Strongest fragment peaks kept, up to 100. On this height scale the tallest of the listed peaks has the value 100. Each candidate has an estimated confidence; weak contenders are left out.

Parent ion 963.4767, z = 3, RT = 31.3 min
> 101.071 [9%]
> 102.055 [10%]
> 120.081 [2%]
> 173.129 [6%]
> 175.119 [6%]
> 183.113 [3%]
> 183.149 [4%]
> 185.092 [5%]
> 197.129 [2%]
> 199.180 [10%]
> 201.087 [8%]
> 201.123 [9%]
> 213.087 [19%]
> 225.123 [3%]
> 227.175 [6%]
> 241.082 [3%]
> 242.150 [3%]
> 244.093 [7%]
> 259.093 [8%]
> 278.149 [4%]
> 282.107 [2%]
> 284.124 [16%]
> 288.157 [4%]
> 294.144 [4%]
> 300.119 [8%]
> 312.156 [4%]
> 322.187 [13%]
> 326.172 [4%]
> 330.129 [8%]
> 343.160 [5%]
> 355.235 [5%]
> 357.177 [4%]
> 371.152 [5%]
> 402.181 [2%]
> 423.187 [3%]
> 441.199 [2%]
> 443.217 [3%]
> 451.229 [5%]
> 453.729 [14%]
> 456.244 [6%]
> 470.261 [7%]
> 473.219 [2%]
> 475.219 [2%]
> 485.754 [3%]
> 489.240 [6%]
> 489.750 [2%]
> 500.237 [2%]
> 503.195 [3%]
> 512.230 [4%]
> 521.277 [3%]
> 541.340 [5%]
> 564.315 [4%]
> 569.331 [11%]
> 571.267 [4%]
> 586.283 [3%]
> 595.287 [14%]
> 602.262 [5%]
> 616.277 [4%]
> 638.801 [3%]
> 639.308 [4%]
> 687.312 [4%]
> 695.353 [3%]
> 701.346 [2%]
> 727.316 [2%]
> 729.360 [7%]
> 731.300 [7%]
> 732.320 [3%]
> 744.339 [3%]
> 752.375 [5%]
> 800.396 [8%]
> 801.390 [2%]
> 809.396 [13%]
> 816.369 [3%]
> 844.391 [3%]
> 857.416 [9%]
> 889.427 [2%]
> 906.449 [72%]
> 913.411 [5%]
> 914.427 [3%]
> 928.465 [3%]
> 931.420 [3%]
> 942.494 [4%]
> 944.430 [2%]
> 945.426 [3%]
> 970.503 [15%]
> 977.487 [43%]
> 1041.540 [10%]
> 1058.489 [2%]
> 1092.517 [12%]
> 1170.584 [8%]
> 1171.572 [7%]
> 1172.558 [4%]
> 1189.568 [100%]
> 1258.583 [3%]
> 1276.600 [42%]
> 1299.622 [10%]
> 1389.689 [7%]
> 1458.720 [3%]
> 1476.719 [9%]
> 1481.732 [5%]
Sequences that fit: {"LLQDVC[+57.0215]AGLAEELSLSPDAPGGMIEFR": 0.99}
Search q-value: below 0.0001
Observed mass: 2887.408 Da
Order not fixed by the main ion series: none
Annotated peaks:
- 1189.568: y11
- 906.449: y8
- 977.487: y9
- 1276.600: y12
- 213.087: int. PD
- 284.124: int. PDA
- 970.503: b9
- 595.287: y11^2+
- 453.729: y8^2+
- 809.396: y7
- 322.187: y2
- 1092.517: y10
- 569.331: b5
- 102.055: immonium E
- 1041.540: b10
- 199.180: a2
- 1299.622: b12
- 857.416: b8
- 101.071: immonium Q
- 1476.719: y14
- 201.123: int. LS
- 1170.584: b11
- 201.087: int. AE
- 330.129: int. AEE
- 300.119: int. SPD
- 800.396: b7
- 259.093: int. EE
- 470.261: b4
- 1389.689: y13
- 244.093: int. QD
- 729.360: b6
- 227.175: b2
- 175.119: y1
- 456.244: int. LQDV
- 173.129: int. LS-28
- 343.160: int. QDV
- 752.375: y6
- 451.229: y3
- 185.092: int. SP
- 355.235: b3
- 1481.732: b14-18
- 564.315: y4
- 357.177: int. LQD
- 288.157: int. SLS
- 639.308: y12^2+ isotope
- 586.283: y11-18^2+
- 242.150: int. LQ
- 638.801: y12^2+
- 1258.583: y12-18
- 695.353: y5
- 183.113: int. LS-18
- 443.217: int. LAEE
- 503.195: int. QDVC[+57.0215]
- 241.082: int. EE-18
- 889.427: y8-17
- 120.081: immonium F
- 402.181: int. C[+57.0215]AGL
- 282.107: int. SPD-18

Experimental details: Protein cleavage by trypsin. Acquired on Orbitrap Exploris 480.